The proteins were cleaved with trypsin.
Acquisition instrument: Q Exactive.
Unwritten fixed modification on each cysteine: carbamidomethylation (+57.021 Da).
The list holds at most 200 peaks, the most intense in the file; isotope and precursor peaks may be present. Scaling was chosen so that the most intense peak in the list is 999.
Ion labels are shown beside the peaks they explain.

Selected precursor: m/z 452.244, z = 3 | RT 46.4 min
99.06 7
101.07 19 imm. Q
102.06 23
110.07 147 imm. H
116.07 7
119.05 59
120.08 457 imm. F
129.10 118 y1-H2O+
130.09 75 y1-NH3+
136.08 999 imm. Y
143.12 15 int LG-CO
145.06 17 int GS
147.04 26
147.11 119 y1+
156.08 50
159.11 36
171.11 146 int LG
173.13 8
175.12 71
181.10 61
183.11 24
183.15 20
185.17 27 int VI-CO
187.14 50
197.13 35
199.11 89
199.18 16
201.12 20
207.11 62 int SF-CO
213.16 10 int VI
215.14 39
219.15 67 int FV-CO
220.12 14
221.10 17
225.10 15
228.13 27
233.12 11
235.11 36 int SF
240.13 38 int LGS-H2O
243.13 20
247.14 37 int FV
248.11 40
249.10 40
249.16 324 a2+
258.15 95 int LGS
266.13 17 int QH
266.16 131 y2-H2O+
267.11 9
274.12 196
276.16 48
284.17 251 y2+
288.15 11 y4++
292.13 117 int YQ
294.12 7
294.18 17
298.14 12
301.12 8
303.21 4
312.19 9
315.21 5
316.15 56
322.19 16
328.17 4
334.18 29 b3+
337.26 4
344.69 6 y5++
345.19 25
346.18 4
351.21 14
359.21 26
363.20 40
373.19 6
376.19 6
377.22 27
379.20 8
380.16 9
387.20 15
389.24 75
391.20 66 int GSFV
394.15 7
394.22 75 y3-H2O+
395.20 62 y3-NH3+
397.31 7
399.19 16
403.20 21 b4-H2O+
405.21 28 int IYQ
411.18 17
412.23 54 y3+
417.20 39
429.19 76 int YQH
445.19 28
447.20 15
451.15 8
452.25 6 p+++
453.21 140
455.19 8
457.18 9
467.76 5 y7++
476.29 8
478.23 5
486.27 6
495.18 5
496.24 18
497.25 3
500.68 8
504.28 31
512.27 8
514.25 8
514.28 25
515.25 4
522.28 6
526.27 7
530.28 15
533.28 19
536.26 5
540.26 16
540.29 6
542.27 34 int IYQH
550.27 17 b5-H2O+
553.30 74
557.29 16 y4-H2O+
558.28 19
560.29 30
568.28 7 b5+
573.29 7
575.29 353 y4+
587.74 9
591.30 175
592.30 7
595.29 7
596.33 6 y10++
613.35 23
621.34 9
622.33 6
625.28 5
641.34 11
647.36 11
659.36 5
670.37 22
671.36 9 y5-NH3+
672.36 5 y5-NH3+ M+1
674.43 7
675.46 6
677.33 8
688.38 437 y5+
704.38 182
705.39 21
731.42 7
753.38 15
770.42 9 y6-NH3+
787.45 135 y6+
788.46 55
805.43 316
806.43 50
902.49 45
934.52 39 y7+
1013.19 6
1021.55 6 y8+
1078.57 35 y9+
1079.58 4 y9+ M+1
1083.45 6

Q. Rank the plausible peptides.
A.
1. YLGSFVIYQHK - 99%